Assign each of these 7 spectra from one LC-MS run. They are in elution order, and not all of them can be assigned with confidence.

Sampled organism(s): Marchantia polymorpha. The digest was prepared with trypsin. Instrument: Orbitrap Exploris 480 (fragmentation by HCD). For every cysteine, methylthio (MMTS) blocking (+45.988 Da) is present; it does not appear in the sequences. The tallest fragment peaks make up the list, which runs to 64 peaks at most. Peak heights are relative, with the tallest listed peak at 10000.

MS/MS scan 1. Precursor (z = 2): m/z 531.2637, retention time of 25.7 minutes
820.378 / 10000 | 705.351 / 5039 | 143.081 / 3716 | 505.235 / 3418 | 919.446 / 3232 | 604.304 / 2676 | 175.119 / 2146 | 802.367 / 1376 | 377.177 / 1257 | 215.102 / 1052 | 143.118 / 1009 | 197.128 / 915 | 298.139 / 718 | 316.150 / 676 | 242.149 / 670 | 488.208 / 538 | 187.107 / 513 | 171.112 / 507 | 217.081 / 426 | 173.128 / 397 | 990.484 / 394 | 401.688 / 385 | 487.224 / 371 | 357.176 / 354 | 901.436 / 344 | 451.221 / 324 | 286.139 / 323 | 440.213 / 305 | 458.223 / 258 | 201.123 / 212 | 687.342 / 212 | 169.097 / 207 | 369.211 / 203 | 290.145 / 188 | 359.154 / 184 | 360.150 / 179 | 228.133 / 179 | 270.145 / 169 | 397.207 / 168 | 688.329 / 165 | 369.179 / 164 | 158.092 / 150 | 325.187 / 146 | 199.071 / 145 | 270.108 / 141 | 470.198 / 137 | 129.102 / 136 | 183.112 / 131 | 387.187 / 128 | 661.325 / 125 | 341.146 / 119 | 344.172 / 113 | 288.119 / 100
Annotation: 175.119 (y1), 290.145 (y2), 377.177 (y3), 505.235 (y4), 604.304 (y5), 705.351 (y6), 820.378 (y7), 919.446 (y8), 990.484 (y9), 143.081 (b2), 242.149 (b3), 357.176 (b4), 458.223 (b5), 158.092 (y1-NH3), 360.150 (y3-NH3), 487.224 (y4-H2O), 488.208 (y4-NH3), 687.342 (y6-H2O), 688.329 (y6-NH3), 344.172 (y6-H2O++), 802.367 (y7-H2O), 401.688 (y7-H2O++), 901.436 (y8-H2O), 451.221 (y8-H2O++), 440.213 (b5-H2O), 143.118 (int AV-CO), 171.112 (int AV), 173.128 (int TV-CO), 183.112 (int TV-H2O), 187.107 (int VD-CO), 199.071 (int DT-H2O), 201.123 (int TV), 215.102 (int VD), 217.081 (int DT), 228.133 (int VQ), 286.139 (int AVD), 298.139 (int VDT-H2O), 316.150 (int VDT), 387.187 (int AVDT)
Suggested sequence: AAVDTVQSDR, 99%

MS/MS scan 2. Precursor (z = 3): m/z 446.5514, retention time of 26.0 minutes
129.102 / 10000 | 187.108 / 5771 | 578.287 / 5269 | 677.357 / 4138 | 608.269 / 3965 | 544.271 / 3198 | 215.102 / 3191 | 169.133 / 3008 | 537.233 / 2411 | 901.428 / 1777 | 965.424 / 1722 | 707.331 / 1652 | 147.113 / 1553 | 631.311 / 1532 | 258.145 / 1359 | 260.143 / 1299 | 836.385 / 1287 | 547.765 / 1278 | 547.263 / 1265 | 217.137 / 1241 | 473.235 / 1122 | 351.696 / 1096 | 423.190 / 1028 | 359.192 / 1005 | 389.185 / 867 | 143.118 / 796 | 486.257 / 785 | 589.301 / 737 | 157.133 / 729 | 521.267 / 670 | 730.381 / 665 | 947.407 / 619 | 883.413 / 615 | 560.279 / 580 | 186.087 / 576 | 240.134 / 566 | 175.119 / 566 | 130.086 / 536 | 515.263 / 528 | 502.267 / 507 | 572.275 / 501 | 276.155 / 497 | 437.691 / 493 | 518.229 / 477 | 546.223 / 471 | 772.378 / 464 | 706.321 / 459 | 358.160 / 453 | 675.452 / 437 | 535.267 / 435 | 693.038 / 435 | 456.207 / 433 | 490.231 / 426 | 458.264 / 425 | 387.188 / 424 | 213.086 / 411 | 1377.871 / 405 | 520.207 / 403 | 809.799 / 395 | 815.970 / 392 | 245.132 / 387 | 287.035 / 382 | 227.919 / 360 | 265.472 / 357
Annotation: 147.113 (y1), 276.155 (y2), 423.190 (y3), 537.233 (y4), 608.269 (y5), 836.385 (y7), 965.424 (y8), 547.263 (y9++), 245.132 (b2), 502.267 (b4), 631.311 (b5), 730.381 (b6), 129.102 (y1-H2O), 130.086 (y1-NH3), 258.145 (y2-H2O), 359.192 (y3-CH4SO), 473.235 (y4-CH4SO), 520.207 (y4-NH3), 544.271 (y5-CH4SO), 772.378 (y7-CH4SO), 901.428 (y8-CH4SO), 947.407 (y8-H2O), 515.263 (y9-CH4SO++), 217.137 (a2), 358.160 (int EEV), 387.188 (int KEE), 389.185 (int MKE), 486.257 (int KEEV), 518.229 (int MKEE), 547.765 (y9++ 13C)
Suggested sequence: LMKEEVANM(+15.99)EK, 99%

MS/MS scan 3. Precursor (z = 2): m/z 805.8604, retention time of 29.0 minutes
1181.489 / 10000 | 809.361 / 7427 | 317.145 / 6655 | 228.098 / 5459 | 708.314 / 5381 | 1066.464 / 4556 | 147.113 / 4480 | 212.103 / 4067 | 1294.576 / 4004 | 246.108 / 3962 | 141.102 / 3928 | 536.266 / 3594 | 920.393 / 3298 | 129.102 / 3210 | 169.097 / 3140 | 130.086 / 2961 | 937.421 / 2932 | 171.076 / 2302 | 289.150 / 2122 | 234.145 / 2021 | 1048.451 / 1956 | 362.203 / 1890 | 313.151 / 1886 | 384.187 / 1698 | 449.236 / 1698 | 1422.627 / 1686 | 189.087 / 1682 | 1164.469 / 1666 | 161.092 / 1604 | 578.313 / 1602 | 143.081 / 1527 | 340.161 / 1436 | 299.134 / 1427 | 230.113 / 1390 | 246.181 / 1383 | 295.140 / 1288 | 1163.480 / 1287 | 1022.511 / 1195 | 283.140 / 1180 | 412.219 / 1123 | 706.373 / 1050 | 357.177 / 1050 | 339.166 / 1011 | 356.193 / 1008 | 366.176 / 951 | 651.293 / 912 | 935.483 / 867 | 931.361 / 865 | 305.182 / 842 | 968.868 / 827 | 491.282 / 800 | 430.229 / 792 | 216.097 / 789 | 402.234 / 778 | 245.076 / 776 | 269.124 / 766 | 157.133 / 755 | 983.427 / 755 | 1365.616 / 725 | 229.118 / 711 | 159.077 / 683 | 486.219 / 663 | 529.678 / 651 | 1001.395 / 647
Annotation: 147.113 (y1), 234.145 (y2), 305.182 (y3), 362.203 (y4), 449.236 (y5), 536.266 (y6), 651.293 (y7), 708.314 (y8), 809.361 (y9), 937.421 (y10), 1066.464 (y11), 1181.489 (y12), 1294.576 (y13), 1365.616 (y14), 1422.627 (y15), 189.087 (b2), 246.108 (b3), 317.145 (b4), 430.229 (b5), 129.102 (y1-H2O), 130.086 (y1-NH3), 920.393 (y10-NH3), 1048.451 (y11-H2O), 1163.480 (y12-H2O), 1164.469 (y12-NH3), 171.076 (b2-H2O), 228.098 (b3-H2O), 299.134 (b4-H2O), 412.219 (b5-H2O), 161.092 (a2), 289.150 (a4), 402.234 (a5), 159.077 (int TG), 212.103 (int QT-H2O), 216.097 (int SGA), 229.118 (int LD), 230.113 (int QT), 245.076 (int DE), 357.177 (int GALD), 486.219 (int LDEQ)
Suggested sequence: STGALDEQTGDSSGASK, 99%

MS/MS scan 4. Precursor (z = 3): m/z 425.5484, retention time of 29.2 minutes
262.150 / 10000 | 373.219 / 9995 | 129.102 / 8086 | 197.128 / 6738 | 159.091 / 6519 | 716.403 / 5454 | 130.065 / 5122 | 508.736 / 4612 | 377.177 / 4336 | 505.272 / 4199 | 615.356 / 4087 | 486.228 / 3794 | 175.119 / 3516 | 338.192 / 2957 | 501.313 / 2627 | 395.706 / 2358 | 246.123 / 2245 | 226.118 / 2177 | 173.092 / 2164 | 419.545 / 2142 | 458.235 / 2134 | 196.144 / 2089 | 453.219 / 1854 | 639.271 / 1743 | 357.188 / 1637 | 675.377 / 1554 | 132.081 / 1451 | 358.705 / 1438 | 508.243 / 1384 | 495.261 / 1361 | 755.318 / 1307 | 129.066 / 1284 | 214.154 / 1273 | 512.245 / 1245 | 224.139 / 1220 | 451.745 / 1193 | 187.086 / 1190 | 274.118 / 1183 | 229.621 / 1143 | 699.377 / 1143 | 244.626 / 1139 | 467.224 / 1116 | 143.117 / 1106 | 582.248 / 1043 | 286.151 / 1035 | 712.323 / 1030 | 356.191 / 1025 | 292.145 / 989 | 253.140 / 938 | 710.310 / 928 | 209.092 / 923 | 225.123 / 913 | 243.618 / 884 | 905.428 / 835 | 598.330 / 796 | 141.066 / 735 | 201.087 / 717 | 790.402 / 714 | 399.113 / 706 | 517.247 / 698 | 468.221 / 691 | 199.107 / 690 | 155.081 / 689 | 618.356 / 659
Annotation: 175.119 (y1), 262.150 (y2), 377.177 (y3), 505.272 (y4), 253.140 (y4++), 618.356 (y5), 675.377 (y6), 338.192 (y6++), 790.402 (y7), 395.706 (y7++), 905.428 (y8), 453.219 (y8++), 517.247 (y9++), 244.626 (y4-NH3++), 508.243 (y9-H2O++), 508.736 (y9-NH3++), 224.139 (b2-H2O), 225.123 (b2-NH3), 467.224 (b4-H2O), 582.248 (b5-H2O), 639.271 (b6-H2O), 214.154 (a2), 419.545 (precursor-H2O+++)
Suggested sequence: QLQDDGLKDSR, 99%
Likely also present: AEREPESWTNKPTR [z=4] - 201.087 (b2), 357.188 (b3), 373.219 (y3), 486.228 (b4), 501.313 (y4), 615.356 (y5), 712.323 (b6), 716.403 (y6)

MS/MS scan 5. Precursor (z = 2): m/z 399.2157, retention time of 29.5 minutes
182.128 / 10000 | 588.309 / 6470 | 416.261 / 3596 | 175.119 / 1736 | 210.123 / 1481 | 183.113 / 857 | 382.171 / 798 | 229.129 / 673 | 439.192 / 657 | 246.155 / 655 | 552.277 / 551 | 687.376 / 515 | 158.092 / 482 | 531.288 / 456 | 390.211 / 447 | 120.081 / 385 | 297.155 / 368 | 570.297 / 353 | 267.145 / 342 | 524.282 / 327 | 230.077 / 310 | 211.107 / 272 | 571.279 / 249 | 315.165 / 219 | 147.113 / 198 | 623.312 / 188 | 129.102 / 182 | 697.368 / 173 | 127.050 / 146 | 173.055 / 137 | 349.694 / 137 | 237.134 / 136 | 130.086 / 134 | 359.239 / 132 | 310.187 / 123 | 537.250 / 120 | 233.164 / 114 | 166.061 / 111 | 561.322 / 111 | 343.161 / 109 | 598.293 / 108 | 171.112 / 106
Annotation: 175.119 (y1), 359.239 (y3), 416.261 (y4), 382.171 (b4), 439.192 (b5), 623.312 (b7), 158.092 (y1-NH3), 390.211 (precursor-H2O++)
Suggested sequence: (-17.03)-QAAQGALR, 55%; (-17.03)-QAAQGLAR, 25%

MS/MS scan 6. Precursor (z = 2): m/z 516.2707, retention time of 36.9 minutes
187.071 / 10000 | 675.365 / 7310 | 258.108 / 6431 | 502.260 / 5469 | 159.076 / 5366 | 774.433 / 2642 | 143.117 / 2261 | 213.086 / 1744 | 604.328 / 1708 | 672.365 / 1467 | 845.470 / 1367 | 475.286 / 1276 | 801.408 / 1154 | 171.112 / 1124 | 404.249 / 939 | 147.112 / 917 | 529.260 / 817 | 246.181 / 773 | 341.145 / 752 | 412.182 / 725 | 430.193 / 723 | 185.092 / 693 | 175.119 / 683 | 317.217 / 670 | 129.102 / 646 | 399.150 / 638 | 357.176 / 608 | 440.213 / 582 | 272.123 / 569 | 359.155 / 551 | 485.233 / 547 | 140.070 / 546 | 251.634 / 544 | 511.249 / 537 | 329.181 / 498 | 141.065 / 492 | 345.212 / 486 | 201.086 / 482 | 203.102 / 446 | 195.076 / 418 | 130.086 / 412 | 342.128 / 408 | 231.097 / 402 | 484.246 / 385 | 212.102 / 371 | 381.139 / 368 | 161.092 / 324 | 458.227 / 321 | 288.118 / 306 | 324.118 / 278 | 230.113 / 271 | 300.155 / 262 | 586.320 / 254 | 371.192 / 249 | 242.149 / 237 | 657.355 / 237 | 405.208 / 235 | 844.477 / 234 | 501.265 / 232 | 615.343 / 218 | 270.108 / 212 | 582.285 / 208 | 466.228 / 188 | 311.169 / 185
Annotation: 147.112 (y1), 246.181 (y2), 317.217 (y3), 404.249 (y4), 475.286 (y5), 604.328 (y6), 675.365 (y7), 774.433 (y8), 845.470 (y9), 187.071 (b2), 258.108 (b3), 357.176 (b4), 129.102 (y1-H2O), 130.086 (y1-NH3), 586.320 (y6-H2O), 657.355 (y7-H2O), 329.181 (y7-H2O++), 159.076 (a2), 230.113 (a3), 143.117 (int AV-CO), 171.112 (int AV), 201.086 (int AE), 242.149 (int AAV), 270.108 (int EAS-H2O), 272.123 (int AEA), 288.118 (int EAS), 300.155 (int VAE), 359.155 (int AEAS), 371.192 (int AVAE)
Suggested sequence: DAAVAEASAVK, 99%

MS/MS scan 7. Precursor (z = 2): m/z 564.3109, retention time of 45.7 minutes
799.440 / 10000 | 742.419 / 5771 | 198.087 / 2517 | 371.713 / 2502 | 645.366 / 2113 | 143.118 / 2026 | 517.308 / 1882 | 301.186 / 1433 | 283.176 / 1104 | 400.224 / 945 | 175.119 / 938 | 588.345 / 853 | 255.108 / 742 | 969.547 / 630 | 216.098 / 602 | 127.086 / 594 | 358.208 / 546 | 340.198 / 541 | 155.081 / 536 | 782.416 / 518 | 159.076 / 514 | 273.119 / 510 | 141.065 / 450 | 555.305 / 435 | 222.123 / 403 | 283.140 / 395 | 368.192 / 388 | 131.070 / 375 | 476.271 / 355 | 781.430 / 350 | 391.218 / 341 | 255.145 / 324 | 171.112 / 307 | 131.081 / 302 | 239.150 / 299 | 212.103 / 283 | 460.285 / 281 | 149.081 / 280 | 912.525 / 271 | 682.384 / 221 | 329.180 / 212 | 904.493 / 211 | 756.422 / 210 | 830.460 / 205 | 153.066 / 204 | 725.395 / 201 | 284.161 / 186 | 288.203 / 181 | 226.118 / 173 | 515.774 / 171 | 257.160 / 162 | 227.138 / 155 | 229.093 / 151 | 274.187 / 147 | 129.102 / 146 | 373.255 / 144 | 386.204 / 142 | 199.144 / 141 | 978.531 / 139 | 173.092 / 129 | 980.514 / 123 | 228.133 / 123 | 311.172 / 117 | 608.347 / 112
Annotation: 175.119 (y1), 274.187 (y2), 373.255 (y3), 460.285 (y4), 517.308 (y5), 588.345 (y6), 645.366 (y7), 742.419 (y8), 371.713 (y8++), 799.440 (y9), 400.224 (y9++), 912.525 (y10), 969.547 (y11), 159.076 (b2), 216.098 (b3), 329.180 (b4), 386.204 (b5), 257.160 (y2-NH3), 725.395 (y8-NH3), 781.430 (y9-H2O), 782.416 (y9-NH3), 391.218 (y9-H2O++), 476.271 (y11-H2O++), 141.065 (b2-H2O), 198.087 (b3-H2O), 311.172 (b4-H2O), 368.192 (b5-H2O), 131.081 (a2), 301.186 (a4), 358.208 (a5), 555.305 (precursor-H2O++), 127.086 (int GP-CO), 143.118 (int GI-CO), 155.081 (int GP), 171.112 (int GI), 199.144 (int VV), 212.103 (int GPG), 226.118 (int PGA), 228.133 (int GIG), 273.119 (int GAGS), 283.140 (int GPGA)
Suggested sequence: GTGIGPGAGSVVR, 99%